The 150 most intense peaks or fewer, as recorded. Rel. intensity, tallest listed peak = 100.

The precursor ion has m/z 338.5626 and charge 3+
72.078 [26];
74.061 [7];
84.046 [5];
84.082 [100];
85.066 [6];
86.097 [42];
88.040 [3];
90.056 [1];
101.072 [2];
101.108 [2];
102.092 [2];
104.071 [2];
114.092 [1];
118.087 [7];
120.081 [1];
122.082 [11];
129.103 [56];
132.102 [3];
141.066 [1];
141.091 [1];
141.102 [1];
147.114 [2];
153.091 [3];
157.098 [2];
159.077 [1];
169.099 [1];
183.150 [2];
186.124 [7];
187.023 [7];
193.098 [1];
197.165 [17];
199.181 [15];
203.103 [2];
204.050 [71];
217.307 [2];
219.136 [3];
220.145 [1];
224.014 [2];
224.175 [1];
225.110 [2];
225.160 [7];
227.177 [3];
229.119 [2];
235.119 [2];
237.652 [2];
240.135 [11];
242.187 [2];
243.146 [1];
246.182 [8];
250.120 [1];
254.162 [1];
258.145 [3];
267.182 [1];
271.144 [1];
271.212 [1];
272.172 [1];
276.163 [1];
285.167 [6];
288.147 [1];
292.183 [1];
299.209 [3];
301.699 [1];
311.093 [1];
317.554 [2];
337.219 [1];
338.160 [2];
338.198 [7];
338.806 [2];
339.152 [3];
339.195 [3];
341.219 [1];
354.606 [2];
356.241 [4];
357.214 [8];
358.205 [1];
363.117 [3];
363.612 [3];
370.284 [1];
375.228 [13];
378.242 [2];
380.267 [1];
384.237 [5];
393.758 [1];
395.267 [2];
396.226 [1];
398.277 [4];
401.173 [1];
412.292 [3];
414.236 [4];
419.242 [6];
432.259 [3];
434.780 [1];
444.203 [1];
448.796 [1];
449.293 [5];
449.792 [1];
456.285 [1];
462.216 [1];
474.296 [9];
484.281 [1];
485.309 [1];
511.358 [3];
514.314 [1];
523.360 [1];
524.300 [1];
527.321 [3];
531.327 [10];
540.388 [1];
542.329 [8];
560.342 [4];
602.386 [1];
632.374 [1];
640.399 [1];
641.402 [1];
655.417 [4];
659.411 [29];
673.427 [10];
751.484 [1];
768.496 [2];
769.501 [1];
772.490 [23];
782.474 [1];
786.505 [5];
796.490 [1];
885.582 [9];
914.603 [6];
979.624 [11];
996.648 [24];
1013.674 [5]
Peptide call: KIIGKVEKV, probability 99%
Mods: none
Precursor mass error: +1.5 ppm
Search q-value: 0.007
Protein: Axin-1 (AXIN1, O15169)
Position in protein: 853-861
Measured neutral mass: 1012.666 Da
Stretches of unproven order: none
Peak labels:
84.046: imm E-H2O
84.082: imm K-NH3
86.097: imm L/I
101.108: a1
118.087: y1
224.175: b2-H2O
225.160: b2-NH3
237.652: y4++
242.187: b2
246.182: y2
299.209: IGK internal
301.699: y5++
357.214: y3-H2O
358.205: y3-NH3
375.228: y3
378.242: y7-NH3++
395.267: b4-NH3
398.277: IGKV internal
412.292: b4
414.236: GKVE internal
434.780: y8-NH3++
448.796: b8++
456.285: y4-H2O
474.296: y4
485.309: KVEK internal
523.360: b5-NH3
540.388: b5
602.386: y5
659.411: y6
751.484: b7-NH3
768.496: b7
769.501: b7 M+1
772.490: y7
885.582: y8
1013.674: precursor

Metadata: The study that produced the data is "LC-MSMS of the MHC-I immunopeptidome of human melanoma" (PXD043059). The sample material stems from Homo sapiens. Conditions of this sample: extract: MHC class I immunoprecipitated peptides. Peptides analyzed as is, no protease digest. Data acquired on orbitrap.